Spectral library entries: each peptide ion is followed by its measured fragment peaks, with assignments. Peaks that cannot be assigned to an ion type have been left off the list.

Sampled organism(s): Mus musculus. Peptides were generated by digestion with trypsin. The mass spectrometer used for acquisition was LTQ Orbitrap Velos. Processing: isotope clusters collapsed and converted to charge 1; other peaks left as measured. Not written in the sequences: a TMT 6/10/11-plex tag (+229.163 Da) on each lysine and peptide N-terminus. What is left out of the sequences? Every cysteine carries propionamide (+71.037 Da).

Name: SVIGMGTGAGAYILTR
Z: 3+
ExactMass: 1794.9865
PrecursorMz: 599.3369
mass: [104.053, 502.330, 586.380, 665.397, 717.420, 736.442, 774.432, 793.460, 921.513, 1042.567]
I: [287, 221, 999, 384, 398, 203, 440, 962, 487, 514]
label: ["Imm-M", "y4+", "b4+", "y5+", "b5+", "y6+", "b6+", "y7+", "y9+", "b10-H2O+"]
Reliability: 99%

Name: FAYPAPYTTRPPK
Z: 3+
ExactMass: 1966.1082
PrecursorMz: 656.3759
mass: [230.171, 376.277, 377.240, 448.278, 473.330, 570.383, 583.346, 611.343, 779.432, 1188.692, 1356.789, 1397.748, 1519.854, 1590.890, 1967.128]
I: [66, 21, 24, 34, 16, 77, 12, 64, 57, 42, 105, 30, 32, 33, 999]
label: ["whole tag", "y1+", "b1+", "b2+", "y2+", "y3+", "a3+", "b3+", "b5+", "y8+", "y10+", "b10+", "y11+", "y12+", "precursor+"]
Reliability: 99%

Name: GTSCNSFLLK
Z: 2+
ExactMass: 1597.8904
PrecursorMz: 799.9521
mass: [120.081, 230.171, 259.198, 287.193, 360.246, 376.277, 388.242, 447.278, 475.273, 489.362, 602.448, 621.327, 649.320, 749.518, 763.364, 822.404, 832.391, 836.547, 850.399, 969.469, 979.450, 997.465, 1110.550, 1124.634, 1223.635, 1598.903]
I: [117, 999, 39, 133, 108, 612, 166, 77, 207, 366, 252, 148, 103, 128, 275, 175, 59, 167, 389, 299, 77, 553, 437, 51, 220, 909]
label: ["Imm-F", "whole tag", "a1+", "b1+", "a2+", "y1+", "b2+", "a3+", "b3+", "y2+", "y3+", "a4+", "b4+", "y4+", "b5+", "a6+", "b6-H2O+", "y5+", "b6+", "a7+", "b7-H2O+", "b7+", "b8+", "y7+", "b9+", "precursor+"]
Reliability: 99%

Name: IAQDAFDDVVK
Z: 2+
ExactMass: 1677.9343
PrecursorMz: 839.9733
mass: [101.071, 120.081, 230.171, 315.134, 315.260, 343.257, 376.277, 414.294, 542.353, 574.417, 657.379, 689.441, 990.508, 1004.578, 1022.579, 1105.539, 1137.600, 1204.600, 1336.697, 1678.950]
I: [53, 225, 999, 28, 139, 150, 465, 97, 70, 99, 243, 81, 44, 52, 34, 169, 30, 50, 47, 188]
label: ["Imm-Q", "Imm-F", "whole tag", "int(AQD)", "a1+", "b1+", "y1+", "b2+", "b3+", "y3+", "b4+", "y4+", "b7+", "y7-H2O+", "y7+", "b8+", "y8+", "b9+", "y10+", "precursor+"]
Reliability: 99%

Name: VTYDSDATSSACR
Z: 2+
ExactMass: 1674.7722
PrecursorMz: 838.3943
mass: [158.093, 175.120, 230.172, 301.247, 329.241, 332.139, 430.290, 708.384, 766.355, 829.398, 910.440, 968.415, 981.471, 1246.504, 1347.565, 1675.791]
I: [43, 196, 628, 268, 236, 140, 121, 181, 269, 51, 228, 258, 106, 67, 377, 999]
label: ["y1-NH3+", "y1+", "whole tag", "a1+", "b1+", "y2-NH3+", "b2+", "b4+", "y7+", "precursor-H2O++", "b6+", "y9+", "b7+", "y11+", "y12+", "precursor+"]
Reliability: 99%